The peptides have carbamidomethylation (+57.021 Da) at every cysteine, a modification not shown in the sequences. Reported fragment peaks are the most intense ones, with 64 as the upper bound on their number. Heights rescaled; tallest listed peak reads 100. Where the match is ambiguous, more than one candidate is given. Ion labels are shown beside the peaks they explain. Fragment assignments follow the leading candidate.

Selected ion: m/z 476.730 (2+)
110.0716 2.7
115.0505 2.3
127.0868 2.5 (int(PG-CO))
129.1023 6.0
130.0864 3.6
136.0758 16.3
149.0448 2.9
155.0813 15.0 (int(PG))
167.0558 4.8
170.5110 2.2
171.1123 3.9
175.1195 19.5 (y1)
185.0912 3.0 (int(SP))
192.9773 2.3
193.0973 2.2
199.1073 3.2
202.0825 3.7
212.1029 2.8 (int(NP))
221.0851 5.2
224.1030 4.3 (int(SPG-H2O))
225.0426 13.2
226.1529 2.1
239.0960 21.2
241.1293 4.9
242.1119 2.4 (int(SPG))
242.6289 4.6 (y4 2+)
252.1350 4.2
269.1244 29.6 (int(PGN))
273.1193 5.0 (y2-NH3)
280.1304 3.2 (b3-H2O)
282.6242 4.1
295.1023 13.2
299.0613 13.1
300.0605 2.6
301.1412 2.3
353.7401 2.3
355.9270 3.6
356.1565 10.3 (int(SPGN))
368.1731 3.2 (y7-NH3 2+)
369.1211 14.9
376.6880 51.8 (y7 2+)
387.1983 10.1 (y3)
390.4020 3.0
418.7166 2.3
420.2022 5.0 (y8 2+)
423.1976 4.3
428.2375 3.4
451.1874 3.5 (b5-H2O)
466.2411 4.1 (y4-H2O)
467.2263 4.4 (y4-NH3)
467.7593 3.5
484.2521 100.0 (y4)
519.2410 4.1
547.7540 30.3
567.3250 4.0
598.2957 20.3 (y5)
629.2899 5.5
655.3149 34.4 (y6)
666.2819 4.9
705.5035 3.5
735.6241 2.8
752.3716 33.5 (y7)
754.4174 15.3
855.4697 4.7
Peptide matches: {"(ac)-ASPGNPPDR": "99%"}
Modified residues: acetylation on the N-terminus
Protein match: Transmembrane protein 51 (TMEM51, Q9NW97)
Location: 181-189
Neutral mass: 951.445 Da
Residues the ladder does not order: P7-D8

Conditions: Origin (species): Homo sapiens. Acquired with HCD fragmentation.